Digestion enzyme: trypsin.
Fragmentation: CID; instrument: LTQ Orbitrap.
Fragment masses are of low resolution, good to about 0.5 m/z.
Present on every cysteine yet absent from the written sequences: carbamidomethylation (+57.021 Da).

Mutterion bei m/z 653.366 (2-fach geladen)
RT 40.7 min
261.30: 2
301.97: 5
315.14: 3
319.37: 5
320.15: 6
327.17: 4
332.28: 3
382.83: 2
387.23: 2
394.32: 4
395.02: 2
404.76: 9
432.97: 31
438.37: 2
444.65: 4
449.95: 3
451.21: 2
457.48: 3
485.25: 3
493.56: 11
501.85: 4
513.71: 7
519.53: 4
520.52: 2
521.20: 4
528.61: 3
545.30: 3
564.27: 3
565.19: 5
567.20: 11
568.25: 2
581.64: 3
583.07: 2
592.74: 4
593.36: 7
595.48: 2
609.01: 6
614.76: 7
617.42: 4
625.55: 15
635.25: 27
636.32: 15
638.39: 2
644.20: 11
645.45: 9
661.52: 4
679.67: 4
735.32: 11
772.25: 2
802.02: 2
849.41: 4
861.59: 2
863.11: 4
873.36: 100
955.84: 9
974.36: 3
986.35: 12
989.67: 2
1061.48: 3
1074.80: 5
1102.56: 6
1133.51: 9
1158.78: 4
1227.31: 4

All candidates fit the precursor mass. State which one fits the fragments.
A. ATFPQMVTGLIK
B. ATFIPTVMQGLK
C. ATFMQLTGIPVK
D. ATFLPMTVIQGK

Answer: D
Matched b and y ions per candidate: 7 for A, 10 for B, 9 for C and 14 for D.

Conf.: very high, 99%
Peak labels: 301.97: b3-H2O, 315.14: y3-NH3, 320.15: b3, 332.28: y3, 432.97: b4, 493.56: y9 2+, 567.20: y10 2+, 644.20: p-H2O 2+, 645.45: y6, 873.36: y8, 974.36: b9, 986.35: y9, 1102.56: b10, 1133.51: y10